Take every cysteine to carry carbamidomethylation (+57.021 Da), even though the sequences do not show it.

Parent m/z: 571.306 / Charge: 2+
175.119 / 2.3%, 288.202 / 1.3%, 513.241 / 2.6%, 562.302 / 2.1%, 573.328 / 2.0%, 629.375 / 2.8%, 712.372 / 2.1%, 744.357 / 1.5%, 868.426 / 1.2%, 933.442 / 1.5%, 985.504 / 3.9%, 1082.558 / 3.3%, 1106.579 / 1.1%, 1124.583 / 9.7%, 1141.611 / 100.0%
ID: RPSGDQVQVR, strong
Calculated mass: 1140.6000 Da
Intensity explained: 84%
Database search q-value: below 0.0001
From protein: Glutamyl aminopeptidase (ENPEP, Q07075)
Position in protein: 149-158
Precursor neutral mass: 1140.597 Da
Order not fixed by the main ion series: P2-D5, Q6-Q8
Fragment ions: 175.119 (y1); 513.241 (b5); 562.302 (precursor-H2O^2); 629.375 (y5); 868.426 (b8); 985.504 (y9); 1141.611 (precursor)

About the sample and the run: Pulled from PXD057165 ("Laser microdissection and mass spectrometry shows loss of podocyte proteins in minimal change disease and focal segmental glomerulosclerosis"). Derived from Homo sapiens. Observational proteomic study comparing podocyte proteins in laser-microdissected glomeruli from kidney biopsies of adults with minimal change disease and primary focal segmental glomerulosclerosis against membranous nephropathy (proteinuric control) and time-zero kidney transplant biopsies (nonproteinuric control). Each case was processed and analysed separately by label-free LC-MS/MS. The sample: material: kidney glomeruli (laser-microdissected, FFPE biopsy); clinical group: membranous nephropathy. The sample was digested using trypsin. Acquisition instrument: Q Exactive.